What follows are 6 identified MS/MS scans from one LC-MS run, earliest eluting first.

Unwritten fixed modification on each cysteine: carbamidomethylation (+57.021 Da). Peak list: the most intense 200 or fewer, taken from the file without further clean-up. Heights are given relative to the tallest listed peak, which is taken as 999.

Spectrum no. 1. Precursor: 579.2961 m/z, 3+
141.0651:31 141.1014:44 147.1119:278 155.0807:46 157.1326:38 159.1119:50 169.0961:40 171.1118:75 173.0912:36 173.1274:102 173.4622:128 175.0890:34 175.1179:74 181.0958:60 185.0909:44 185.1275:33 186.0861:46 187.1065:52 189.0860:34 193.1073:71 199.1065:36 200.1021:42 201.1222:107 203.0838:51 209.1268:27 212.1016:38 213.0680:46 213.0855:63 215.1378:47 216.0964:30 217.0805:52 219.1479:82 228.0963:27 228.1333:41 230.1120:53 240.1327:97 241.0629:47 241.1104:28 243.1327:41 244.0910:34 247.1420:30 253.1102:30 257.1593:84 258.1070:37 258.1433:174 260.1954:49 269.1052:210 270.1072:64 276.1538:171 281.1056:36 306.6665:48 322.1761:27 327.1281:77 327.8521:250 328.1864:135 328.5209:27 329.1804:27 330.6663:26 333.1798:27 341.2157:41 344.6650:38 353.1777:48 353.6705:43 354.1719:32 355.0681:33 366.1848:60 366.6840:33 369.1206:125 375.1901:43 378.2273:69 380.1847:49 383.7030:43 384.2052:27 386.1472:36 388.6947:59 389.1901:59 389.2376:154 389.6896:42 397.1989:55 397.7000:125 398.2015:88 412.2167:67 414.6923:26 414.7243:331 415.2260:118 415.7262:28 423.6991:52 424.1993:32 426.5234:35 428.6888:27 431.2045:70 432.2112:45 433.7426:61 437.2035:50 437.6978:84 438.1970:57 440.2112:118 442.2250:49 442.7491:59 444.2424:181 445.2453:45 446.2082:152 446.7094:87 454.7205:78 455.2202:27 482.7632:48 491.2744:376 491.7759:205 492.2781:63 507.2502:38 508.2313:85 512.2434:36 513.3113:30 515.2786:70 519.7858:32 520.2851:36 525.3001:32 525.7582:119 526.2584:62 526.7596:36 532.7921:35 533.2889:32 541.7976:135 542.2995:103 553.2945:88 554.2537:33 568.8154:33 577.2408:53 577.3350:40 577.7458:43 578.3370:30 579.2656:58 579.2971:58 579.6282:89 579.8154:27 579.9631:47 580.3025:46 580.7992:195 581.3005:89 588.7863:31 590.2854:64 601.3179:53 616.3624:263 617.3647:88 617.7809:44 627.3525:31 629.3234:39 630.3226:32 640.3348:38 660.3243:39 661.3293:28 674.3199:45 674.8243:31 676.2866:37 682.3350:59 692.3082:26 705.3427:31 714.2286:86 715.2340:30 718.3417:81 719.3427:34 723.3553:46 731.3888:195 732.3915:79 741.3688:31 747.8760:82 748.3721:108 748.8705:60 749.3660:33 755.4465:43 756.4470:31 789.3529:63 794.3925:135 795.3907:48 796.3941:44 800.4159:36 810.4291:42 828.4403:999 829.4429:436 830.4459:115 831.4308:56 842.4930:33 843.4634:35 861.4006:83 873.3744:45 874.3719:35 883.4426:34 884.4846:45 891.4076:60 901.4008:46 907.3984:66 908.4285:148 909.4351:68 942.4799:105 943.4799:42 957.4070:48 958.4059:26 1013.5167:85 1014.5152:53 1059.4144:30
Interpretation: HMKPTQANPDGGIIEK
ID confidence: 99%
Modifications: none; Monoisotopic mass: 1734.8723 Da; Intensity explained: 47%; Cleavages seen: 11 of 15; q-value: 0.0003; Measured neutral mass: 1734.866 Da
Explained peaks: 147.1119: y1 | 171.1118: int. GI | 181.0958: int. PT-H2O | 185.0909: int. PD-CO | 186.0861: int. AN | 199.1065: int. PT | 200.1021: int. QA | 212.1016: int. NP | 213.0855: int. PD | 215.1378: int. IE-CO | 228.1333: int. GGI | 230.1120: int. TQ | 241.1104: a2 | 243.1327: int. IE | 258.1433: y2-H2O | 269.1052: b2 | 270.1072: int. PDG | 276.1538: y2 | 327.1281: int. NPD | 341.2157: int. GGII | 353.1777: b6-H2O++ | 353.6705: b6-NH3++ | 354.1719: b6-NH3++ 13C | 388.6947: b7-H2O++ | 389.1901: b7-NH3++ | 389.2376: y3 | 389.6896: b7-NH3++ 13C | 397.1989: b3 | 397.7000: b7++ | 398.2015: int. PTQA | 414.7243: y8++ | 415.2260: y8++ 13C | 415.7262: y8++ 13C2 | 440.2112: int. PDGGI | 446.2082: b8-NH3++ | 446.7094: b8-NH3++ 13C | 454.7205: b8++ | 455.2202: b8++ 13C | 512.2434: int. PTQAN | 553.2945: int. PDGGII | 579.2971: precursor+++ | 579.6282: precursor+++ 13C | 579.9631: precursor+++ 13C2 | 580.3025: precursor+++ 13C3 | 616.3624: y6 | 617.3647: y6 13C | 617.7809: b12++ | 674.3199: b13++ | 674.8243: b13++ 13C | 705.3427: b6-H2O | 723.3553: b6 | 731.3888: y7 | 732.3915: y7 13C | 794.3925: b7 | 795.3907: b7 13C | 796.3941: b7 13C2 | 810.4291: y8-H2O | 828.4403: y8 | 829.4429: y8 13C | 830.4459: y8 13C2 | 891.4076: b8-NH3 | 908.4285: b8 | 909.4351: b8 13C | 942.4799: y9 | 943.4799: y9 13C | 1013.5167: y10 | 1014.5152: y10 13C

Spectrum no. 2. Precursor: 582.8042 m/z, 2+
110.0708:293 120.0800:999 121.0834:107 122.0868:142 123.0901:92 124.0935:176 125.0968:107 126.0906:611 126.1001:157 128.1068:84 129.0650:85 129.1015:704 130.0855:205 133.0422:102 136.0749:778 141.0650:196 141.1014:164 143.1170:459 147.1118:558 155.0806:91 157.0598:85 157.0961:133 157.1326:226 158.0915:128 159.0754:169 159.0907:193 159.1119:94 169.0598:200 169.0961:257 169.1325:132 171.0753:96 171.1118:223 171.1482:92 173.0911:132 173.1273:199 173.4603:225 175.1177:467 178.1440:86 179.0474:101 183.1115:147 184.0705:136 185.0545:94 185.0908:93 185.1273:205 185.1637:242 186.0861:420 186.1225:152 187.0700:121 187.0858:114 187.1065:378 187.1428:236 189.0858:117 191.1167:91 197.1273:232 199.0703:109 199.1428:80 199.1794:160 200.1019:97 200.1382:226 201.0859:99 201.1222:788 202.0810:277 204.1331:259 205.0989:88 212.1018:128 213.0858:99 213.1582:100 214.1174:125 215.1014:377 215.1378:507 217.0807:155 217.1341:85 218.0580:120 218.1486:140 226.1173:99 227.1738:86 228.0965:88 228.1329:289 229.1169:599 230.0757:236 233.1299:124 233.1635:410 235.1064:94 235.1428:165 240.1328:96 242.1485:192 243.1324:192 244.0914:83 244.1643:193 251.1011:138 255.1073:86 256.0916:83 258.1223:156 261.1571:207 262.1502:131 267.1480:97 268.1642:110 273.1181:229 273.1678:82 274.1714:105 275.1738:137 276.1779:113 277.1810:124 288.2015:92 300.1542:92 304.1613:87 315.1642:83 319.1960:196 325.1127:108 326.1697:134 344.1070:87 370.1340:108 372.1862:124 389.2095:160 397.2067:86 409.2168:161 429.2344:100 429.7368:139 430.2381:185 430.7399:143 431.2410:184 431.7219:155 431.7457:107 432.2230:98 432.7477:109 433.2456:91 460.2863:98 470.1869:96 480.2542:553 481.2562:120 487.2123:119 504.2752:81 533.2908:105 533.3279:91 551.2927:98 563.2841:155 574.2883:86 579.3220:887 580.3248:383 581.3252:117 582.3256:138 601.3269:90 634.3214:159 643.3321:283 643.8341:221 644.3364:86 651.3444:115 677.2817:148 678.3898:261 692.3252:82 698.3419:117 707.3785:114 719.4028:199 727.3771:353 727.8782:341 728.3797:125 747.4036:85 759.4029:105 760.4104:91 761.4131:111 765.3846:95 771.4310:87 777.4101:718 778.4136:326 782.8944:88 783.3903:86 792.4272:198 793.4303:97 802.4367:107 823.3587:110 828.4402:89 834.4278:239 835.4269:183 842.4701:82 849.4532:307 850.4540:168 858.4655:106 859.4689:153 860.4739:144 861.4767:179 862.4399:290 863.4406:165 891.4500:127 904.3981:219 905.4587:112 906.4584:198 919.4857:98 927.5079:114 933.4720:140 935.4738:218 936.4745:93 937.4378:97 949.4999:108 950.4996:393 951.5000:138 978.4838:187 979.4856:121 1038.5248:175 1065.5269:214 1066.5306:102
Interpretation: VDTGNVVAFSR
ID confidence: 99%
Modifications: none; Monoisotopic mass: 1163.5935 Da; Intensity explained: 21%; Cleavages seen: 10 of 10; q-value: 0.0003; Measured neutral mass: 1163.594 Da
Explained peaks: 120.0800: imm(F) | 121.0834: imm(F) 13C | 158.0915: y1-NH3 | 175.1177: y1 | 187.1065: a2 | 215.1014: b2 | 255.1073: int. TGN-H2O | 262.1502: y2 | 273.1181: int. TGN | 372.1862: int. TGNV | 409.2168: y3 | 470.1869: b5-NH3 | 480.2542: y4 | 481.2562: y4 13C | 487.2123: b5 | 574.2883: precursor-NH3++ | 579.3220: y5 | 580.3248: y5 13C | 581.3252: y5 13C2 | 678.3898: y6 | 792.4272: y7 | 793.4303: y7 13C | 849.4532: y8 | 850.4540: y8 13C | 933.4720: y9-NH3 | 950.4996: y9 | 951.5000: y9 13C | 1065.5269: y10 | 1066.5306: y10 13C
Likely interfering peptide: EITALAPSTMK/2 at m/z 581.31, with 147.1118: y1 | 243.1324: b2 | 563.2841: y5 | 634.3214: y6 | 747.4036: y7 | 919.4857: y9

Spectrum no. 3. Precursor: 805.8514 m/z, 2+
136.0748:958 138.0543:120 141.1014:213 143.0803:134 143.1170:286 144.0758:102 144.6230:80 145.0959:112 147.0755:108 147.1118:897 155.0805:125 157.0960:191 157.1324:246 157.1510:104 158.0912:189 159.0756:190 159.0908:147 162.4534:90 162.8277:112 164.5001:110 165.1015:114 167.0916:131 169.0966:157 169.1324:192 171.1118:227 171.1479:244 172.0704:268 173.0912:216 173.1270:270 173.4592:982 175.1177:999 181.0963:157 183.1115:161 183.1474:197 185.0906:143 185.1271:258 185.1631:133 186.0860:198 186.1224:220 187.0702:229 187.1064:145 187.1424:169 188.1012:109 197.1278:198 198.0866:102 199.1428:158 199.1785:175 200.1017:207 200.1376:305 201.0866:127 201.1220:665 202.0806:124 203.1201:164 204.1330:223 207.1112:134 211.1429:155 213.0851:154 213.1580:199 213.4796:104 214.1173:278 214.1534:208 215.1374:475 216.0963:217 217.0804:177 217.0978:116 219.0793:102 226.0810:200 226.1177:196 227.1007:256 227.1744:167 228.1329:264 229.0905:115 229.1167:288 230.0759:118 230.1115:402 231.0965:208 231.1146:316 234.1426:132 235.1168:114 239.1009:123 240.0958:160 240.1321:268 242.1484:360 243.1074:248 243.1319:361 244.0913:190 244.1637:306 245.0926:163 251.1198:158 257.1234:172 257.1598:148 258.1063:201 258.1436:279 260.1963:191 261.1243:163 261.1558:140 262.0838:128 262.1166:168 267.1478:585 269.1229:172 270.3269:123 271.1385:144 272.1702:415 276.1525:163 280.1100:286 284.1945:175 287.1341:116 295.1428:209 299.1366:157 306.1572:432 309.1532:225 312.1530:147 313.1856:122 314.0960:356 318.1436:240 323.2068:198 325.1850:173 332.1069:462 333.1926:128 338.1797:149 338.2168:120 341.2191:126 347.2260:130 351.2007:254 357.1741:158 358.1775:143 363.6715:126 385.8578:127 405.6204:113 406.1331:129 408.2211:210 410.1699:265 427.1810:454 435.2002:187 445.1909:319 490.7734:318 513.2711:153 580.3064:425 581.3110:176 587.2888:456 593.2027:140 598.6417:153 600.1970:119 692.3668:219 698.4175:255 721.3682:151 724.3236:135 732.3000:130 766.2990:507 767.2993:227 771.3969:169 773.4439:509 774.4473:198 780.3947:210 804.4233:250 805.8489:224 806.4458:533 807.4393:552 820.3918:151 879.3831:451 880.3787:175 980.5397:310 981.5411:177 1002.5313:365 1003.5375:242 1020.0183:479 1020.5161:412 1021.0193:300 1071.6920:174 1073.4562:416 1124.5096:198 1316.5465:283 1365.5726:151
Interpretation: FFDQGHLSEDEMR
ID confidence: 99%
Modifications: none; Monoisotopic mass: 1609.6831 Da; Intensity explained: 13%; Cleavages seen: 8 of 12; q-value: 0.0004; Measured neutral mass: 1609.688 Da
Explained peaks: 158.0912: y1-NH3 | 175.1177: y1 | 267.1478: a2 | 295.1428: b2 | 306.1572: y2 | 410.1699: b3 | 435.2002: y3 | 732.3000: b6 | 766.2990: y6 | 767.2993: y6 13C | 805.8489: precursor++ | 879.3831: y7 | 880.3787: y7 13C | 1073.4562: y9 | 1316.5465: y11

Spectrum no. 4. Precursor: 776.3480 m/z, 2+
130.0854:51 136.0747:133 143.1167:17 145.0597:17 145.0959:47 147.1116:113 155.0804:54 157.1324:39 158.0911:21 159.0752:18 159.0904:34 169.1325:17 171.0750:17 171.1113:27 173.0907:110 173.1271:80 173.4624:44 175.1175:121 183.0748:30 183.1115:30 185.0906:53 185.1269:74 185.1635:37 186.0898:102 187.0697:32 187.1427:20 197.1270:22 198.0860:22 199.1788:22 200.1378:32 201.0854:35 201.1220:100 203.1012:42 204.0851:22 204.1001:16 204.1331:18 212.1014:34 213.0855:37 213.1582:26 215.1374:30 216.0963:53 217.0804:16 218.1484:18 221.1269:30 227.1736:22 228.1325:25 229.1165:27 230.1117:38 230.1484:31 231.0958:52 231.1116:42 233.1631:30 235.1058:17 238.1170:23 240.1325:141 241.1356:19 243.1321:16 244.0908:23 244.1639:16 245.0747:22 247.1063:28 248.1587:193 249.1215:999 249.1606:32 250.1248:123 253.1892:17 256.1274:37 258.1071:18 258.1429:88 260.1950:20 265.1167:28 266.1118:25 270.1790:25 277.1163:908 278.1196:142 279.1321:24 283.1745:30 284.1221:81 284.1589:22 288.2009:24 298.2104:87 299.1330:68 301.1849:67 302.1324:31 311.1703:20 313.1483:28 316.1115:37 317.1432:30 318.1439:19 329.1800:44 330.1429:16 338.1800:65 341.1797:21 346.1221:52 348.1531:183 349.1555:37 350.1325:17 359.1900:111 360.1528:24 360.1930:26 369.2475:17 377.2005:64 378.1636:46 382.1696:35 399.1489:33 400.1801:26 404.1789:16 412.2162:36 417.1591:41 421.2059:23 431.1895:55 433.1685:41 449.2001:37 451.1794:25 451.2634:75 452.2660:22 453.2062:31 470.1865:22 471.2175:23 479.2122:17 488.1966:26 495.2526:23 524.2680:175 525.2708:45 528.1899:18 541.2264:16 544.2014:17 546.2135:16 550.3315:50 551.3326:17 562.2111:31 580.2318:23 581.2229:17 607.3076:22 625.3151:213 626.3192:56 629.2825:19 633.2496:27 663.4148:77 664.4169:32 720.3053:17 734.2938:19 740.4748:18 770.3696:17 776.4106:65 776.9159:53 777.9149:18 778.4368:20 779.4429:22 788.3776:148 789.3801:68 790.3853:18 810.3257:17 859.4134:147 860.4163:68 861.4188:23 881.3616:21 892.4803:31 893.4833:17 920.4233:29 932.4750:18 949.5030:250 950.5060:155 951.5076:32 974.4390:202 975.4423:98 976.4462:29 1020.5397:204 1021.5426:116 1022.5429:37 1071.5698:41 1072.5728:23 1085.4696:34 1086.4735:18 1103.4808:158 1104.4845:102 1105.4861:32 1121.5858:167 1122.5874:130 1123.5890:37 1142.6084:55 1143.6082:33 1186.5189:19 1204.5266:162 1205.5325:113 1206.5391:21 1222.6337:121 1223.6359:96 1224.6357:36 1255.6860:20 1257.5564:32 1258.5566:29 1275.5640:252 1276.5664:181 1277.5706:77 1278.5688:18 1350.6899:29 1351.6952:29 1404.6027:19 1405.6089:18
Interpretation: FEATEDAYTFETK
ID confidence: 99%
Modifications: none; Monoisotopic mass: 1550.6777 Da; Intensity explained: 57%; Cleavages seen: 12 of 12; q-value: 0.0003; Measured neutral mass: 1550.681 Da
Explained peaks: 130.0854: y1-NH3 | 136.0747: imm(Y) | 145.0959: int. AT-CO | 147.1116: y1 | 155.0804: int. AT-H2O | 159.0752: int. DA-CO | 173.0907: int. AT | 183.0748: int. EA-H2O | 187.0697: int. DA | 201.0854: int. EA | 203.1012: int. TE-CO | 213.0855: int. TE-H2O | 217.0804: int. ED-CO | 230.1484: y2-H2O | 231.0958: int. TE | 235.1058: int. AY | 245.0747: int. ED | 247.1063: int. YT-H2O | 248.1587: y2 | 249.1215: a2 | 249.1606: y2 13C | 250.1248: a2 13C | 265.1167: int. YT | 277.1163: b2 | 278.1196: b2 13C | 284.1221: int. EAT-H2O | 302.1324: int. EAT | 316.1115: int. EDA | 330.1429: b3-H2O | 346.1221: int. TED | 348.1531: b3 | 349.1555: b3 13C | 350.1325: int. DAY | 359.1900: y3-H2O | 360.1528: int. TFE-H2O | 360.1930: y3-H2O 13C | 377.2005: y3 | 378.1636: int. TFE | 417.1591: int. ATED | 421.2059: y7-H2O++ | 431.1895: b4-H2O | 449.2001: b4 | 451.1794: int. DAYT | 479.2122: y8-NH3++ | 524.2680: y4 | 525.2708: y4 13C | 541.2264: int. YTFE | 607.3076: y5-H2O | 625.3151: y5 | 626.3192: y5 13C | 629.2825: y11-H2O++ | 770.3696: y6-H2O | 788.3776: y6 | 789.3801: y6 13C | 790.3853: y6 13C2 | 859.4134: y7 | 860.4163: y7 13C | 861.4188: y7 13C2 | 974.4390: y8 | 975.4423: y8 13C | 976.4462: y8 13C2 | 1085.4696: y9-H2O | 1086.4735: y9-H2O 13C | 1103.4808: y9 | 1104.4845: y9 13C | 1105.4861: y9 13C2 | 1186.5189: y10-H2O | 1204.5266: y10 | 1205.5325: y10 13C | 1206.5391: y10 13C2 | 1257.5564: y11-H2O | 1258.5566: y11-H2O 13C | 1275.5640: y11 | 1276.5664: y11 13C | 1277.5706: y11 13C2 | 1278.5688: y11 13C3 | 1404.6027: y12 | 1405.6089: y12 13C

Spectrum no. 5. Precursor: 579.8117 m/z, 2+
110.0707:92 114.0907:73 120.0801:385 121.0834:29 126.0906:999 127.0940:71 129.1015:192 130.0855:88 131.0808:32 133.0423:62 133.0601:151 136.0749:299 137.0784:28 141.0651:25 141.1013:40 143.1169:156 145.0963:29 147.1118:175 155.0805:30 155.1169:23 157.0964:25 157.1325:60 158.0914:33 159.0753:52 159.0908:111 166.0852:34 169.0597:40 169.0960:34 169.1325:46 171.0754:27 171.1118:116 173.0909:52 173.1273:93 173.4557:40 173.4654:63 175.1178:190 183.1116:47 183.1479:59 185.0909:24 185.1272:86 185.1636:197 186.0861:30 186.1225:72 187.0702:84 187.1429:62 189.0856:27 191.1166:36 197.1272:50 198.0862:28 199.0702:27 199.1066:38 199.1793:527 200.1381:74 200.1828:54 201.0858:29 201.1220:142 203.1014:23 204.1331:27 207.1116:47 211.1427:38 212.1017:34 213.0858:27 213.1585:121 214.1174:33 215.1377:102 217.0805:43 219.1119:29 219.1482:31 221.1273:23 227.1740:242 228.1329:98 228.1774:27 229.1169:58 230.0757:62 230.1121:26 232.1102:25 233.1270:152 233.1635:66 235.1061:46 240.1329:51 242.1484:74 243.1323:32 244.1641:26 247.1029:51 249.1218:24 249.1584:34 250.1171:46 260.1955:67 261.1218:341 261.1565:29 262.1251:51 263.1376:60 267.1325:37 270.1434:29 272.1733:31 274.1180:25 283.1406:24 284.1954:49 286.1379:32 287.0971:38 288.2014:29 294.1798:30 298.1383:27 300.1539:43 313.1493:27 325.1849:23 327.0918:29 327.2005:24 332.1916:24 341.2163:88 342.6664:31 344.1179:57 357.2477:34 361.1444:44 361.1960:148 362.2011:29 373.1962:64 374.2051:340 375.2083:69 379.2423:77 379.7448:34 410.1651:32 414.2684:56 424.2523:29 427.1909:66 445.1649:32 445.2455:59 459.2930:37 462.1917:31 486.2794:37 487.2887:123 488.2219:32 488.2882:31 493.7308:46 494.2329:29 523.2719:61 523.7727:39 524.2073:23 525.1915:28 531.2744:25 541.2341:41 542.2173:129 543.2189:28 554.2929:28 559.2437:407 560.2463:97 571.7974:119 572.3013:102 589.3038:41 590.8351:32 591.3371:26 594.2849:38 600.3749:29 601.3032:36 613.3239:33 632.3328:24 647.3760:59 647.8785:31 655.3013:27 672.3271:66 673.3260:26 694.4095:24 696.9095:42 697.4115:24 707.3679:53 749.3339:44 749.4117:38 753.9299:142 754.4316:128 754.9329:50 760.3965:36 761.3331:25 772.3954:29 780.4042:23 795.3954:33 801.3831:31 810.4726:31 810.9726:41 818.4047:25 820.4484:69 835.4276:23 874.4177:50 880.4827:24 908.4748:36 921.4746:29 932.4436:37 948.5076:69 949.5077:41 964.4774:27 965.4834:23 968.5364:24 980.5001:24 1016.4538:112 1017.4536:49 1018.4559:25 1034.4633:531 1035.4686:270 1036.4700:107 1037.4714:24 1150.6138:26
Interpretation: LIPYLPTGGNN
ID confidence: 99%
Modifications: none; Monoisotopic mass: 1157.6081 Da; Intensity explained: 23%; Cleavages seen: 7 of 10; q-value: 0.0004; Measured neutral mass: 1157.609 Da
Explained peaks: 133.0601: y1 | 136.0749: imm(Y) | 137.0784: imm(Y) 13C | 199.1793: a2 | 200.1828: a2 13C | 227.1740: b2 | 228.1774: b2 13C | 230.0757: y2-NH3 | 247.1029: y2 | 287.0971: y3-NH3 | 313.1493: int. PTGG | 344.1179: y4-NH3 | 361.1444: y4 | 374.2051: int. IPY | 375.2083: int. IPY 13C | 427.1909: int. PTGGN | 445.1649: y5-NH3 | 459.2930: a4 | 462.1917: y5 | 487.2887: b4 | 488.2882: b4 13C | 541.2341: y6-H2O | 542.2173: y6-NH3 | 543.2189: y6-NH3 13C | 559.2437: y6 | 560.2463: y6 13C | 572.3013: int. PYLPT | 600.3749: b5 | 655.3013: y7-NH3 | 672.3271: y7 | 673.3260: y7 13C | 932.4436: y9

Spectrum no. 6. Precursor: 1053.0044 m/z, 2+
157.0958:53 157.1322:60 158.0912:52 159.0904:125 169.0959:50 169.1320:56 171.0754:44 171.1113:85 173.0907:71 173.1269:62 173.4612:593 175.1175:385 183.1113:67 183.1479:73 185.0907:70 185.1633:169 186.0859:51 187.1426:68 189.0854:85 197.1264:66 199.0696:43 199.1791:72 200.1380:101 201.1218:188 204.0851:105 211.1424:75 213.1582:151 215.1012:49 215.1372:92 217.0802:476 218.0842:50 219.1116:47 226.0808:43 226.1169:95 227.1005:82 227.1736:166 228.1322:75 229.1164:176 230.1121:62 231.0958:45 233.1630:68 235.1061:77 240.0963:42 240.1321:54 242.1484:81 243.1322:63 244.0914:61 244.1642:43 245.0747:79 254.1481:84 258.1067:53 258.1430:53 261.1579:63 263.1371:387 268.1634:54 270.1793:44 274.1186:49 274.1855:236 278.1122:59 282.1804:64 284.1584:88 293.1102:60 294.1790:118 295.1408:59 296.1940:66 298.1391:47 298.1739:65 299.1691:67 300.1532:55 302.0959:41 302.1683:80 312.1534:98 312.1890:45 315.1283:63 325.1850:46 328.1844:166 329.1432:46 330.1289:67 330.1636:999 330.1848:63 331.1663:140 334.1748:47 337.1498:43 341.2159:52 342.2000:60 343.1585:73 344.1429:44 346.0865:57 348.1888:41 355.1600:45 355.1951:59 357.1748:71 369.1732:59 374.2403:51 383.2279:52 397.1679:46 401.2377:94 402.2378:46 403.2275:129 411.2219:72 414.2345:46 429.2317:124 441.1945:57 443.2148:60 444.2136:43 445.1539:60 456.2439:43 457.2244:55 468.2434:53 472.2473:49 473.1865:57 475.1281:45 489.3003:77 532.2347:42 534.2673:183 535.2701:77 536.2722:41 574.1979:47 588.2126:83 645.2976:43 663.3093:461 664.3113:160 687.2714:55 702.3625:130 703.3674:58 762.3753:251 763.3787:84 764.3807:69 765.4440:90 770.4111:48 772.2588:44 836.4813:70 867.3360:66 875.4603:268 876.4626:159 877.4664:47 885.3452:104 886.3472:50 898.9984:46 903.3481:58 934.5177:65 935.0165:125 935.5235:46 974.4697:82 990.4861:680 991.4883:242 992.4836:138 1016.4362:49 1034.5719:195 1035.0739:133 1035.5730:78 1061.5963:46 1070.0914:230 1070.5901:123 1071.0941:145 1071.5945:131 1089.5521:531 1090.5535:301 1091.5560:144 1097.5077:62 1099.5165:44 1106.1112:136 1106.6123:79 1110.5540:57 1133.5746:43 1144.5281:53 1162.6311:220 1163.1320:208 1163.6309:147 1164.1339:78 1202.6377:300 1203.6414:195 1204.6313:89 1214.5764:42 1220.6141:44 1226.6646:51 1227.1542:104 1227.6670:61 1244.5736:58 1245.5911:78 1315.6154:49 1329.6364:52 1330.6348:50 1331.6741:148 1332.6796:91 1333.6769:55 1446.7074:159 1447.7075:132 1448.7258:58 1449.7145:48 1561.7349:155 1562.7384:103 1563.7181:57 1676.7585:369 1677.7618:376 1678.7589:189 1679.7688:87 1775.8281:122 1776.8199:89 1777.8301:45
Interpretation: TDLVDDDELVDLVEMEVR
ID confidence: 99%
Modifications: none; Monoisotopic mass: 2103.9882 Da; Intensity explained: 53%; Cleavages seen: 16 of 17; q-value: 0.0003; Measured neutral mass: 2103.994 Da
Explained peaks: 158.0912: y1-NH3 | 175.1175: y1 | 185.1633: int. LV-CO | 189.0854: a2 | 199.0696: b2-H2O | 201.1218: int. DL-CO | 213.1582: int. LV | 215.1012: int. VD | 215.1372: int. EL-CO | 217.0802: b2 | 218.0842: b2 13C | 229.1164: int. DL | 243.1322: int. EL | 245.0747: int. DE | 274.1855: y2 | 302.1683: a3 | 312.1534: b3-H2O | 328.1844: int. DLV | 330.1289: int. VDD | 330.1636: b3 | 331.1663: b3 13C | 342.2000: int. ELV | 346.0865: int. DDD | 401.2377: a4 | 402.2378: a4 13C | 403.2275: y3 | 411.2219: b4-H2O | 429.2317: b4 | 445.1539: int. VDDD | 457.2244: int. DELV | 473.1865: int. DDEL | 475.1281: int. DDDE | 534.2673: y4 | 535.2701: y4 13C | 536.2722: y4 13C2 | 645.2976: y5-H2O | 663.3093: y5 | 664.3113: y5 13C | 762.3753: y6 | 763.3787: y6 13C | 764.3807: y6 13C2 | 875.4603: y7 | 876.4626: y7 13C | 877.4664: y7 13C2 | 885.3452: b8-H2O | 886.3472: b8-H2O 13C | 903.3481: b8 | 990.4861: y8 | 991.4883: y8 13C | 992.4836: y8 13C2 | 1016.4362: b9 | 1089.5521: y9 | 1090.5535: y9 13C | 1091.5560: y9 13C2 | 1202.6377: y10 | 1203.6414: y10 13C | 1331.6741: y11 | 1332.6796: y11 13C | 1333.6769: y11 13C2 | 1446.7074: y12 | 1447.7075: y12 13C | 1561.7349: y13 | 1562.7384: y13 13C | 1676.7585: y14 | 1677.7618: y14 13C | 1678.7589: y14 13C2 | 1679.7688: y14 13C3 | 1775.8281: y15 | 1776.8199: y15 13C | 1777.8301: y15 13C2

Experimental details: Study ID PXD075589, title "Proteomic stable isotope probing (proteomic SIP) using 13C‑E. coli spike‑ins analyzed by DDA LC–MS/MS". Conditions of this sample: organism: mouse gut microbiome with Escherichia coli spike-in; material: feces peptides spiked with E. coli peptides; treatment: 13C-labeled E. coli peptide spike-in; dose: 50 atom% 13C. The sample was digested using trypsin. Fragmentation by HCD; spectra measured on Orbitrap Fusion.